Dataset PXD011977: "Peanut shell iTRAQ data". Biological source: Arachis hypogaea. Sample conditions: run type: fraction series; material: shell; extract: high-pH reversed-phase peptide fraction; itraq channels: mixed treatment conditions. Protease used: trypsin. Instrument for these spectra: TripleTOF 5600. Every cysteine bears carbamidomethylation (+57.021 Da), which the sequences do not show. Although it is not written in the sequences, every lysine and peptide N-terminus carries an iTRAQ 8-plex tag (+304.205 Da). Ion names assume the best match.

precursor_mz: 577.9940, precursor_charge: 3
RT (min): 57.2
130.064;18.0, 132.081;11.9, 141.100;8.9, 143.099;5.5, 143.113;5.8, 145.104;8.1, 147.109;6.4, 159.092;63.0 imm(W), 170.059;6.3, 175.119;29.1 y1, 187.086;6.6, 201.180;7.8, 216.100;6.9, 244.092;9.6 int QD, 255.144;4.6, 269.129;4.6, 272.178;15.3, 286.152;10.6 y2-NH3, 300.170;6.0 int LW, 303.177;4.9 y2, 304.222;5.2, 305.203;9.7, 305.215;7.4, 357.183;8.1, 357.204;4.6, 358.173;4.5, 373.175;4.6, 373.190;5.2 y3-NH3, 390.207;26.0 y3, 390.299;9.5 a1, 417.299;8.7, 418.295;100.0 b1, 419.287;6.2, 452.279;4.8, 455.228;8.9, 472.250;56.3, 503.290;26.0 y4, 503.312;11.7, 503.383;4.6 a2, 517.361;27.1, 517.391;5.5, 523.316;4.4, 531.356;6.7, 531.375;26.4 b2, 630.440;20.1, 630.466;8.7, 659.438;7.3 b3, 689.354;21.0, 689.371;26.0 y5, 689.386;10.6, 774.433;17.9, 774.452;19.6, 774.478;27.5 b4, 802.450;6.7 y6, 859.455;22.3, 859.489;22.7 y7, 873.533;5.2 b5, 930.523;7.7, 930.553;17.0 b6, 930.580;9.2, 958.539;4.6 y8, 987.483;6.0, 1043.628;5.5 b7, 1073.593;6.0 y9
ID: LLQDVGLWISQR (secure, 99%)
Modified residues: only the fixed ones; Molecular formula: C72[13C]7H130N21[15N]O21; Precursor error: -22.2 ppm; Share of listed intensity explained: 50%; Neutral mass: 1730.960 Da